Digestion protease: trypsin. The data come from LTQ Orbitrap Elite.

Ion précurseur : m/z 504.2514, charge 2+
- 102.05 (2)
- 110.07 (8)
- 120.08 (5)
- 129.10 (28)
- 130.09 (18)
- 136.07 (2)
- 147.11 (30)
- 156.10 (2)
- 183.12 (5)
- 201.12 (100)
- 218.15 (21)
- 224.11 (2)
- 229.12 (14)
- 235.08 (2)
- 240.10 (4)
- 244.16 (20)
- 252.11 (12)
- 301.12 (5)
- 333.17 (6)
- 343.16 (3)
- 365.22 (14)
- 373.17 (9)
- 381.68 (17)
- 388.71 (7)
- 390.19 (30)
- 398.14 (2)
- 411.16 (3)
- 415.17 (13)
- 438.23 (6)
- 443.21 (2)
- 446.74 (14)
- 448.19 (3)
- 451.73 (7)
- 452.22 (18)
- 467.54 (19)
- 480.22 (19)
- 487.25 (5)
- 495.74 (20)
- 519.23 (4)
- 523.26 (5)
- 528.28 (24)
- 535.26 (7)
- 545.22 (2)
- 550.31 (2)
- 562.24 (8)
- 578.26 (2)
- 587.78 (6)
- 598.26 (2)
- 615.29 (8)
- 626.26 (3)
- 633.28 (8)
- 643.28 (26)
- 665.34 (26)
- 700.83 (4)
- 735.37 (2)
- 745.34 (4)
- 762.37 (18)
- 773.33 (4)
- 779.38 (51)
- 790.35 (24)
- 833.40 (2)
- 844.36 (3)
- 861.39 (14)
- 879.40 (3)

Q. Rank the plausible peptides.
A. DINHYFAK
Reliability: 99%

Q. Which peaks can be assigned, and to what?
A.
  110.07 H immonium
  120.08 F immonium
  130.09 y1-NH3
  136.07 Y immonium
  147.11 y1
  201.12 a2
  218.15 y2
  224.11 int. NH-CO
  229.12 b2
  252.11 int. NH
  333.17 y5++
  343.16 b3
  365.22 y3
  381.68 y6-NH3++
  390.19 y6++
  415.17 int. NHY
  446.74 y7++
  452.22 a4
  480.22 b4
  495.74 parent-NH3++
  519.23 int. HYFA
  528.28 y4
  562.24 int. NHYF
  615.29 a5
  626.26 b5-NH3
  643.28 b5
  665.34 y5
  773.33 b6-NH3
  779.38 y6
  790.35 b6
  833.40 a7
  844.36 b7-NH3
  861.39 b7